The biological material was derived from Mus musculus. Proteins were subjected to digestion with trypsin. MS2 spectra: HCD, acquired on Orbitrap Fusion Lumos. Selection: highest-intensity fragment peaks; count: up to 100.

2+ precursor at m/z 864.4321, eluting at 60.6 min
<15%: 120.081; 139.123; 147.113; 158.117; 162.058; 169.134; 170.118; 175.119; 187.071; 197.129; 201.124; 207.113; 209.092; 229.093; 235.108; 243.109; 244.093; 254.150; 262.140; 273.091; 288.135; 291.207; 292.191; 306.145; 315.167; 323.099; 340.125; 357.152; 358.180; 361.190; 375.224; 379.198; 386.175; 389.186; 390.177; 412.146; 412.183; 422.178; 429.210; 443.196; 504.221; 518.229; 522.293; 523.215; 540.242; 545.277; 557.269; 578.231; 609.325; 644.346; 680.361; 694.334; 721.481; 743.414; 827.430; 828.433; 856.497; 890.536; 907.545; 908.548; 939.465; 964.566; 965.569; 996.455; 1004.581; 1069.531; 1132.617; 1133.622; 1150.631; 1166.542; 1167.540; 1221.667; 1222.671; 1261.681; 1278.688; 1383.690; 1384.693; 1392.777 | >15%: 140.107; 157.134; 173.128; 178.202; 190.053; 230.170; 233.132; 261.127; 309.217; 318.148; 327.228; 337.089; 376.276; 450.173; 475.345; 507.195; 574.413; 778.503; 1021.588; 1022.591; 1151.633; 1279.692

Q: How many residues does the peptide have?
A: Length: 14 residues.

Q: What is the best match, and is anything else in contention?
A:
  [+42.0106]-M[+15.9949]M[+15.9949]LGAEGGEGFVVK[+229.1629]	confident, 99%

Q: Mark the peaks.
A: 120.08 immonium F, 162.06 a1+, 187.07 internal EG, 190.05 b1+, 230.17 cleaved tag, 233.13 internal M[+15.9949]L-CO, 244.09 internal EGG, 261.13 internal M[+15.9949]L, 273.09 b2-CH4SO+, 318.15 internal M[+15.9949]LG, 337.09 b2+, 376.28 y1+, 386.18 b3-CH4SO+, 389.19 internal M[+15.9949]LGA, 422.18 a3+, 443.20 b4-CH4SO+, 450.17 b3+, 475.35 y2+, 507.20 b4+, 574.41 y3+, 578.23 b5+, 721.48 y4+, 778.50 y5+, 907.55 y6+, 908.55 y6+ isotope, 964.57 y7+, 1021.59 y8+, 1132.62 y9-H2O+, 1150.63 y9+, 1221.67 y10+, 1278.69 y11+
Probably co-isolated: [+229.1629]-DAEVVLC[+57.0215]GGTESM[+15.9949]SQSPYC[+57.0215]VR, 3+, precursor 864.06. Ions: 175.12 y1+, 545.28 b3+, 644.35 b4+, 694.33 y5+, 743.41 b5+, 856.50 b6+, 996.46 y8+